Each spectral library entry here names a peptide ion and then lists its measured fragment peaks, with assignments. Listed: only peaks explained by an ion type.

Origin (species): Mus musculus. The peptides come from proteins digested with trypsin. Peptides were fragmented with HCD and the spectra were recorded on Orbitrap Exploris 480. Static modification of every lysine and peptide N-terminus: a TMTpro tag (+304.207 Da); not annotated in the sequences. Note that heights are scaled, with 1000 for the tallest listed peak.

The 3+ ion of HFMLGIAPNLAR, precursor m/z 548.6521
{104.053, 105} = M immonium
{110.072, 99} = H immonium
{112.087, 17} = R-NH3 immonium
{120.081, 996} = F immonium
{141.103, 17} = internal AP-CO
{143.118, 28} = internal LG-CO
{158.093, 31} = y1-NH3
{169.097, 13} = internal AP
{171.113, 25} = internal LG
{175.119, 175} = y1
{184.108, 17} = internal PN-CO
{185.129, 11} = internal IA
{200.140, 10} = internal NL-CO
{212.103, 139} = internal PN
{217.137, 27} = internal ML-CO
{221.640, 195} = b1²⁺
{228.135, 15} = internal NL
{229.130, 40} = y2-NH3
{242.150, 12} = internal GIA
{245.132, 18} = internal ML
{246.156, 28} = y2
{251.122, 31} = internal FM-CO
{277.158, 12} = y5-NH3²⁺
{279.117, 11} = internal FM
{283.140, 36} = internal APN
{284.197, 16} = internal LGI
{285.672, 67} = y5²⁺
{295.175, 434} = b2²⁺
{302.153, 16} = internal MLG
{305.214, 142} = intact tag
{325.187, 114} = internal PNL
{342.214, 22} = y3-NH3
{359.241, 45} = y3
{360.695, 120} = b3²⁺
{396.224, 68} = internal IAPN
{414.279, 170} = a1
{417.238, 28} = b4²⁺
{442.274, 1000} = b1
{445.749, 97} = b5²⁺
{456.257, 52} = y4-NH3
{473.284, 78} = y4
{553.310, 108} = y5-NH3
{561.348, 71} = a2
{570.337, 362} = y5
{589.343, 285} = b2
{624.348, 45} = y6-NH3
{641.374, 241} = y6
{692.389, 31} = a3
{720.384, 108} = b3
{754.459, 92} = y7
{794.451, 16} = y8-NH3
{811.480, 417} = y8
{833.470, 21} = b4
{890.491, 60} = b5
{907.537, 11} = y9-NH3
{924.565, 217} = y9
{1055.605, 56} = y10
{1202.671, 11} = y11
Probability: 0.99

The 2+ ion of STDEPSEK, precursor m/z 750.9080
{217.082, 34} = internal TD
{296.124, 12} = internal EPS-H2O
{305.214, 206} = intact tag
{314.135, 15} = internal EPS
{346.125, 12} = internal TDE
{364.252, 68} = a1
{392.247, 247} = b1
{451.320, 395} = y1
{465.300, 16} = a2
{475.285, 12} = b2-H2O
{493.295, 98} = b2
{562.353, 31} = y2-H2O
{580.364, 156} = y2
{590.312, 39} = b3-H2O
{608.323, 960} = b3
{667.396, 92} = y3
{709.371, 198} = a4
{719.356, 30} = b4-H2O
{737.366, 648} = b4
{741.901, 87} = p-H2O²⁺
{746.440, 45} = y4-H2O
{764.449, 1000} = y4
{834.419, 59} = b5
{875.482, 183} = y5-H2O
{893.455, 19} = a6
{893.494, 259} = y5
{903.441, 29} = b6-H2O
{921.451, 73} = b6
{1008.521, 89} = y6
{1022.498, 46} = a7
{1032.485, 41} = b7-H2O
{1050.493, 171} = b7
{1091.557, 13} = y7-H2O
{1109.566, 95} = y7
Probability: 0.99

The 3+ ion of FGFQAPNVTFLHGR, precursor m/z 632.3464
{101.072, 245} = Q immonium
{110.072, 754} = H immonium
{112.087, 34} = R-NH3 immonium
{120.081, 915} = F immonium
{141.102, 37} = internal AP-CO
{158.093, 36} = y1-NH3
{169.097, 44} = internal AP
{175.119, 234} = y1
{184.108, 84} = internal PN-CO
{195.088, 58} = internal HG
{212.103, 446} = internal PN
{232.141, 123} = y2
{251.151, 63} = internal LH
{305.214, 190} = intact tag
{311.172, 112} = internal PNV
{352.173, 125} = y3-NH3
{369.200, 190} = y3
{412.220, 34} = internal PNVT
{424.288, 76} = a1
{452.283, 233} = b1
{465.258, 33} = y4-NH3
{482.284, 167} = y4
{509.305, 1000} = b2
{520.788, 34} = y9²⁺
{628.379, 284} = a3
{629.354, 275} = y5
{656.375, 646} = b3
{730.401, 540} = y6
{756.439, 113} = a4
{784.433, 507} = b4
{827.477, 49} = a5
{829.470, 211} = y7
{855.471, 262} = b5
{926.487, 46} = y8-NH3
{943.513, 232} = y8
{1023.539, 80} = y9-NH3
{1040.566, 506} = y9
{1111.602, 69} = y10
Probability: 0.99

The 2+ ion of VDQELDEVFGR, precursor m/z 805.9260
{102.056, 39} = E immonium
{112.088, 64} = R-NH3 immonium
{120.081, 117} = F immonium
{157.109, 21} = y1-H2O
{158.093, 113} = y1-NH3
{175.120, 280} = y1
{201.124, 29} = internal LD-CO
{205.098, 31} = internal FG
{215.114, 77} = y2-NH3
{229.119, 61} = internal LD
{232.141, 85} = y2
{244.093, 65} = internal DQ
{245.077, 79} = internal DE
{258.109, 31} = internal QE
{305.215, 152} = intact tag
{340.151, 28} = internal ELD-H2O
{344.146, 48} = internal DEV
{358.162, 46} = internal ELD
{362.183, 169} = y3-NH3
{373.137, 79} = internal DQE
{376.289, 106} = a1
{379.210, 120} = y3
{404.284, 190} = b1
{478.279, 273} = y4
{486.221, 30} = internal DQEL
{519.311, 219} = b2
{589.312, 79} = y5-H2O
{590.294, 22} = y5-NH3
{607.322, 1000} = y5
{647.371, 101} = b3
{705.321, 43} = y6-NH3
{722.349, 94} = y6
{748.419, 42} = a4
{759.388, 20} = b4-NH3
{776.415, 207} = b4
{796.914, 19} = p-H2O²⁺
{797.410, 24} = p-NH3²⁺
{835.434, 210} = y7
{889.497, 75} = b5
{964.475, 70} = y8
{1004.526, 207} = b6
{1074.524, 137} = y9-H2O
{1075.510, 202} = y9-NH3
{1092.536, 566} = y9
{1105.572, 31} = a7
{1133.569, 167} = b7
{1190.536, 49} = y10-NH3
{1207.562, 159} = y10
{1232.636, 30} = b8
Probability: 0.99

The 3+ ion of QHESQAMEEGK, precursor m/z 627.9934
{101.071, 110} = Q immonium
{102.055, 147} = E immonium
{104.053, 68} = M immonium
{110.072, 681} = H immonium
{172.108, 23} = internal QA-CO
{175.090, 59} = internal AM-CO
{198.087, 26} = internal SQ-H2O
{200.103, 41} = internal QA
{203.085, 40} = internal AM
{216.098, 134} = internal SQ
{226.164, 31} = y1²⁺
{231.098, 20} = internal EE-CO
{233.095, 58} = internal ME-CO
{239.114, 27} = internal HE-CO
{241.082, 48} = internal EE-H2O
{249.098, 42} = internal HE-H2O
{254.674, 45} = y2²⁺
{259.093, 25} = internal EE
{261.091, 60} = internal ME
{267.109, 82} = internal HE
{285.670, 584} = b2²⁺
{287.135, 87} = internal SQA
{305.214, 153} = intact tag
{327.130, 66} = internal ESQ-H2O
{341.186, 35} = b3-H2O²⁺
{345.140, 29} = internal ESQ
{350.191, 819} = b3²⁺
{384.702, 429} = b4-H2O²⁺
{393.707, 572} = b4²⁺
{405.278, 123} = a1
{416.178, 28} = internal ESQA
{433.273, 1000} = b1
{448.731, 642} = b5-H2O²⁺
{451.320, 208} = y1
{457.737, 745} = b5²⁺
{482.200, 30} = internal HESQ
{484.250, 115} = b6-H2O²⁺
{484.740, 81} = b6-NH3²⁺
{493.255, 645} = b6²⁺
{508.342, 735} = y2
{542.338, 175} = a2
{558.776, 24} = b7²⁺
{570.333, 512} = b2
{619.374, 112} = y3-H2O
{637.385, 449} = y3
{671.381, 74} = a3
{699.376, 243} = b3
{748.417, 119} = y4-H2O
{758.415, 24} = a4
{766.428, 361} = y4
{768.398, 93} = b4-H2O
{786.408, 148} = b4
{886.470, 27} = a5
{896.459, 32} = b5-H2O
{897.469, 196} = y5
{914.467, 86} = b5
{968.507, 99} = y6
{985.505, 57} = b6
Probability: 0.99

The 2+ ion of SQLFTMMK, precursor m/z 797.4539
{101.072, 41} = Q immonium
{104.053, 57} = M immonium
{120.081, 175} = F immonium
{242.150, 27} = internal QL
{305.214, 618} = intact tag
{362.208, 26} = internal LFT
{364.252, 161} = a1
{392.247, 651} = b1
{451.320, 898} = y1
{492.311, 234} = a2
{502.296, 219} = b2-H2O
{520.306, 981} = b2
{582.362, 534} = y2
{605.396, 393} = a3
{633.391, 1000} = b3
{713.403, 490} = y3
{752.465, 249} = a4
{780.460, 712} = b4
{814.451, 627} = y4
{853.513, 55} = a5
{863.496, 271} = b5-H2O
{881.508, 707} = b5
{961.520, 387} = y5
{984.552, 91} = a6
{994.538, 226} = b6-H2O
{1012.548, 356} = b6
{1074.604, 137} = y6
{1143.589, 160} = b7
{1185.633, 49} = y7-NH3
{1202.666, 78} = y7
Probability: 0.99